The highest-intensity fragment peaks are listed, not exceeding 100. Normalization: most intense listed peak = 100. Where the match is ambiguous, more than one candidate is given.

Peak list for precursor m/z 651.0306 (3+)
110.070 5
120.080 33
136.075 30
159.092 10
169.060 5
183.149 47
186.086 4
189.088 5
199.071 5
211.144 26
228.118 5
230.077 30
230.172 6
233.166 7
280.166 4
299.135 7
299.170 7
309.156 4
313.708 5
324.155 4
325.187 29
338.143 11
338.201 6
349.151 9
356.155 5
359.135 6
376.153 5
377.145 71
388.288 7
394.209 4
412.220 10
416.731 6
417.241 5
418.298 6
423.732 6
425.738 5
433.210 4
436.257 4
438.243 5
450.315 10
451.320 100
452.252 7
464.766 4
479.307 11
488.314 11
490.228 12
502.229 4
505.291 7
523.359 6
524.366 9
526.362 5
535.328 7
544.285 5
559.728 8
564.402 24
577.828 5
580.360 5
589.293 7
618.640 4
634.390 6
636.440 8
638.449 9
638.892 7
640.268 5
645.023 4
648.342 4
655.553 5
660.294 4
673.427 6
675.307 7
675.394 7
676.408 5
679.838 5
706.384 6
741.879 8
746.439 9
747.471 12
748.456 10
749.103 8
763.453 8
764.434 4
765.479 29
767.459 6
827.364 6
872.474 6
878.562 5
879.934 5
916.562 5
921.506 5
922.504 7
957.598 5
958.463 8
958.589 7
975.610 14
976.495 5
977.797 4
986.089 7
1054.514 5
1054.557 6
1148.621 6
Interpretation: NDFIGQSTIPLNSLK(tmtpro)
Confidence: very high
Close rivals: n/a
Modified residues: a TMTpro tag on K15
Formula: C81[13C]7H144N20[15N]2O27
Calculated monoisotopic mass: 1950.0747 Da
Precursor error: -2.4 ppm
Explained intensity: 55%
Bond coverage: 9 of 14
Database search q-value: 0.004
From protein: 1-phosphatidylinositol 4,5-bisphosphate phosphodiesterase delta-1 (PLCD1, P51178)
Protein positions: 713-727
Species: Homo sapiens
Residues the ladder does not order: N1-D2, G5-Q6, S7-I9, N12-S13
Marked peaks: 451.32 y1, 564.40 y2, 765.48 y4, 878.56 y5, 975.61 y6, 488.31 y6++, 638.89 y9++, 230.08 b2, 377.15 b3, 490.23 b4, 675.31 b6, 747.47 y4-H2O, 748.46 y4-NH3, 957.60 y6-H2O, 958.59 y6-NH3, 479.31 y6-H2O++, 359.14 b3-H2O, 958.46 b9-H2O, 349.15 a3, 645.02 precursor-H2O+++, 183.15 internal IP-CO, 186.09 internal GQ, 189.09 internal ST, 211.14 internal IP, 299.17 internal IGQ, 325.19 internal PLN, 412.22 internal PLNS, 433.21 internal DFIG, 120.08 Imm-F

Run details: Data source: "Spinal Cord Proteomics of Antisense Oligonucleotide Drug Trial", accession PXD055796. Organism of origin: Homo sapiens. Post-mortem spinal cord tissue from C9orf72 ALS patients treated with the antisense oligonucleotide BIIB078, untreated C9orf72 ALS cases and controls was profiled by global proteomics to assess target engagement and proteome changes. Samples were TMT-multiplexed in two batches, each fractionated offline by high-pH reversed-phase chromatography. The sample: run type: fraction series; material: spinal cord tissue; extract: high-pH reversed-phase peptide fraction; fraction: 87. Protease for the digest: trypsin. Instrument: Orbitrap Astral (fragmentation by HCD).